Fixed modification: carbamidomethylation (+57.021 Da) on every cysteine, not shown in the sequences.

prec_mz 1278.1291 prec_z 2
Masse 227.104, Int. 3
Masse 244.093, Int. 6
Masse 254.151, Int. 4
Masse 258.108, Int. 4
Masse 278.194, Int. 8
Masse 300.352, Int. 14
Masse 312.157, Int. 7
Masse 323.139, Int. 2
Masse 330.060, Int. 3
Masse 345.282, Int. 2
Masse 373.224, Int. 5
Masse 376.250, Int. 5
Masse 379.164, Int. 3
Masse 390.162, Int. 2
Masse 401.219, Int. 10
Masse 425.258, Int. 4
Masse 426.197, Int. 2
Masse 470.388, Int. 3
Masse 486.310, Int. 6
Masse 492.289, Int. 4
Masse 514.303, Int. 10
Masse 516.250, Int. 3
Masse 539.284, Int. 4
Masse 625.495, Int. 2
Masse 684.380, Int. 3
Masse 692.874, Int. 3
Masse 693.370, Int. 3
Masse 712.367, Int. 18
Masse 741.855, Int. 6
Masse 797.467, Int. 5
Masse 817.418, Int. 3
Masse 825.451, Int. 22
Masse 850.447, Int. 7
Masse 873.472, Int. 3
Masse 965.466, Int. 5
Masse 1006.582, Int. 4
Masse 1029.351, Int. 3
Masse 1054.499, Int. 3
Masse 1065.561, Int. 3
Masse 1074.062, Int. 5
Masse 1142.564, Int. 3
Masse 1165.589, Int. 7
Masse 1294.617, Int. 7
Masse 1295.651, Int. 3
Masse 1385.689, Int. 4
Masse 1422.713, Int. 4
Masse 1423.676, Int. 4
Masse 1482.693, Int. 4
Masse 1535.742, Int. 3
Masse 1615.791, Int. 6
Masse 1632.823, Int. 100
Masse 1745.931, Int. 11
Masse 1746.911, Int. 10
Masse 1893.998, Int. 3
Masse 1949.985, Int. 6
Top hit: DT[Phospho]LPVGFIPIQETVDTQEVAFR, very high, 99%
Mods: phosphorylation on T2
Monoisotopic mass: 2554.2356 Da
Mass error: +3.1 ppm
Bonds covered: 10 of 21
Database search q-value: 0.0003
Neutral mass: 2554.244 Da
Residues the ladder does not order: D1-V5, G6-F7, T13-V14, T16-E18, V19-R22
Ion assignments: int(PVG) 254.151, int(QE) 258.108, b3-H3PO4 312.157, int(PVGF) 401.219, y4 492.289, int(PVGFI) 514.303, b7-H3PO4 712.367, b8-H3PO4 825.451, y7 850.447, y15²⁺ 873.472, y8 965.466, y10 1165.589, y11 1294.617, y12 1422.713, y13 1535.742, y14-NH3 1615.791, y14 1632.823, y15 1745.931, y17 1949.985

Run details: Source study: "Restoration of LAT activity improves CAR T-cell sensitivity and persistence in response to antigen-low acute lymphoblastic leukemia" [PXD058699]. The specimen is from Homo sapiens. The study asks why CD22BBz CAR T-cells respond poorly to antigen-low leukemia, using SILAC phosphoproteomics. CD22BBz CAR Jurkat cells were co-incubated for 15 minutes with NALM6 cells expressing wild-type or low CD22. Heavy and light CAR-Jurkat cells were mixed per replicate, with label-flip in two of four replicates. Sample details: strain: Jurkat (CD22BBz CAR clone) co-incubated with NALM6; material: cells; time: 15 min co-incubation; extract: phosphopeptides (TiO2 and Fe-NTA enrichment); fraction: high pH fraction 6. Digestion protease: trypsin. Measured on Q Exactive HF-X (HCD).